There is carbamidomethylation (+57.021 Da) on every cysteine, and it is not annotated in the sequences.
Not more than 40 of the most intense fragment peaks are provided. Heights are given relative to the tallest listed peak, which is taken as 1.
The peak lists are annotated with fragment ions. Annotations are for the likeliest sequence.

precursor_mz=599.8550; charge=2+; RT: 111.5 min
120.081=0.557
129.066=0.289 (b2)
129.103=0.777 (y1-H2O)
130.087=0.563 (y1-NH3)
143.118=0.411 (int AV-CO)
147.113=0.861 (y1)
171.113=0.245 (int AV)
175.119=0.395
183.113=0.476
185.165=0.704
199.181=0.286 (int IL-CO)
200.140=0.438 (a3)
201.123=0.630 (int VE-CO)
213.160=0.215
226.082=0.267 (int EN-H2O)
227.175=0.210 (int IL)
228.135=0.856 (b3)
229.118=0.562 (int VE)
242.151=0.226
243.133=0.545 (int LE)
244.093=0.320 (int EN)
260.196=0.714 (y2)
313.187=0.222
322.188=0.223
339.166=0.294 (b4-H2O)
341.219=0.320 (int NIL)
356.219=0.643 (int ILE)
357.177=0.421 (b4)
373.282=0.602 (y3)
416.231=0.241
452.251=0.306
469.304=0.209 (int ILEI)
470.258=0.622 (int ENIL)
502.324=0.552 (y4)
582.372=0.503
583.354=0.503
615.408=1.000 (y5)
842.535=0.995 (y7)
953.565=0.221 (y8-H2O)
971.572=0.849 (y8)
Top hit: GAVENILEILK, 99%
Molecular formula: C54H95N13O17 | Monoisotopic mass: 1197.6969 Da | Backbone bonds with an ion: 8 of 10 | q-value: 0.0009 | Precursor neutral mass: 1197.695 Da | Order taken from the database: G1-A2, N5-I6

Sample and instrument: The sample: organism: Clostridium kluyveri-dominated enrichment culture; material: cell pellet; medium: mineral medium. Proteins were subjected to digestion with trypsin. MS2 spectra: HCD, acquired on Q Exactive.